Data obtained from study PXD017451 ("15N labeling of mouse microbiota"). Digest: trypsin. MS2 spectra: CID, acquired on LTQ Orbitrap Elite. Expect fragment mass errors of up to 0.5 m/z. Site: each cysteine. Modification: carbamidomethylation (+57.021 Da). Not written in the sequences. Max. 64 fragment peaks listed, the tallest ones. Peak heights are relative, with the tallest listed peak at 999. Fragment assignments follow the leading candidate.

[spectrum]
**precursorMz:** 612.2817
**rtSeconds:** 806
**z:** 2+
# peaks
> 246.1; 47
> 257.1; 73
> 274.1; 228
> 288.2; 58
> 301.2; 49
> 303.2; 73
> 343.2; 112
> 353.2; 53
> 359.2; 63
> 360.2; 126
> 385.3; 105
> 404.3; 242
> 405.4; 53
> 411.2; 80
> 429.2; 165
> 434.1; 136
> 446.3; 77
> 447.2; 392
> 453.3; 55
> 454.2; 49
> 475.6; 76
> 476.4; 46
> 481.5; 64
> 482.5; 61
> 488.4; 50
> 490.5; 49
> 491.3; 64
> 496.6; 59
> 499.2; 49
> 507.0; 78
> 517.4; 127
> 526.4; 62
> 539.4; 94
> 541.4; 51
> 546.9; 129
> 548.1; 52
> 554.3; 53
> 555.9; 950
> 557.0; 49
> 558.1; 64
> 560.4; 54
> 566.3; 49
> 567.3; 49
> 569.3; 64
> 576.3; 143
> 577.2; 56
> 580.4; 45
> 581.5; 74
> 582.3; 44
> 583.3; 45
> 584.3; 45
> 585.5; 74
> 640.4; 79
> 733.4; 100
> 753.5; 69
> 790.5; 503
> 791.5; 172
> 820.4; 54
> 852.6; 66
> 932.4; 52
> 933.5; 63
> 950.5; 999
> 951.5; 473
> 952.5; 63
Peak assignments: 303.2 (y2), 404.3 (y3), 517.4 (y4), 733.4 (y6), 790.5 (y7), 950.5 (y8), 555.9 (y9 2+), 274.1 (b2), 434.1 (b3), 491.3 (b4), 820.4 (b7), 932.4 (y8-H2O), 933.5 (y8-NH3), 546.9 (y9-H2O 2+), 246.1 (a2), 405.4 (y3 13C), 791.5 (y7 13C), 951.5 (y8 13C)
Sequence: ICCGESLTQR 0.99
Modified residues: only the fixed ones
Explained intensity: 57%
Bonds covered: 7 of 9
Precursor neutral mass: 1222.549 Da
Stretches of unproven order: E5-S6, Q9-R10